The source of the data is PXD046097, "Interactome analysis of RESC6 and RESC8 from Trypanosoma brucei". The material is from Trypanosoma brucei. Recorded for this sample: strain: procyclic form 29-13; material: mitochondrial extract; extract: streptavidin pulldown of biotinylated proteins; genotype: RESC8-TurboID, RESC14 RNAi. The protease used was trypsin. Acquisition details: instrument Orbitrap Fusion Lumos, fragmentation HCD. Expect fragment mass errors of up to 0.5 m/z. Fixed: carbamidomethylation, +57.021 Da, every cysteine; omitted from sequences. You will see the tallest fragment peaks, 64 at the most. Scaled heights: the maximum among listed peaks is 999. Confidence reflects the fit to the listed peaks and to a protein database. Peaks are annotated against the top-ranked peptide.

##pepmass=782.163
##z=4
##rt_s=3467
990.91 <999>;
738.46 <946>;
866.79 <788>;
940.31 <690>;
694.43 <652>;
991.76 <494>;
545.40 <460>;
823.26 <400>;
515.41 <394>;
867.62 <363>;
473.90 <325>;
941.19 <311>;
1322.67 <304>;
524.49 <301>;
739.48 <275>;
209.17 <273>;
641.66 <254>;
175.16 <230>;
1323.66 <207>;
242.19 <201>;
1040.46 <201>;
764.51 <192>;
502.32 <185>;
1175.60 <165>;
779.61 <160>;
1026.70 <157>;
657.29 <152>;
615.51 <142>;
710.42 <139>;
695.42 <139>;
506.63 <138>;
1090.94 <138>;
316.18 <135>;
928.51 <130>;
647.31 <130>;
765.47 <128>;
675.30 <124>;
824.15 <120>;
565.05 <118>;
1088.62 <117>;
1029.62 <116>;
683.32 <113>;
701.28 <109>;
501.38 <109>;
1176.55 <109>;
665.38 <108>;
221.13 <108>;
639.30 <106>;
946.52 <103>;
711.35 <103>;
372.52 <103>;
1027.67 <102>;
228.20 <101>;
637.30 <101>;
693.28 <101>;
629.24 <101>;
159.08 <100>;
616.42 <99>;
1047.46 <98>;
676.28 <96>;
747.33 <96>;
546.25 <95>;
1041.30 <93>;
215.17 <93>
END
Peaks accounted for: 175.16 (y1), 209.17 (b2), 473.90 (b9^2), 502.32 (b5), 524.49 (b10^2), 641.66 (y11^2), 779.61 (y13^2), 823.26 (y14^2), 866.79 (y15^2), 928.51 (b9-18), 940.31 (y16^2), 946.52 (b9), 990.91 (y17^2), 1026.70 (y9), 1027.67 (y9 iso1), 1040.46 (y18^2), 1047.46 (b10), 1090.94 (y19^2)
ID: AHGVHQNSDTVTFSSFEVRPLSIVQITR
Confidence in the match: 99%
Other contenders: n/a
Chemical formula: C137H217N41O43; Share of listed intensity explained: 39%; Cleavages seen: 12 of 27; Protein: Uncharacterized protein (Tb07.27E10.570, Q57ZG1); Protein positions: 297-324; Observed mass: 3124.623 Da; Order not shown by the fragments: A1-H2, G3-H5, Q6-D9, F16-E17, V18-R19, P20-T27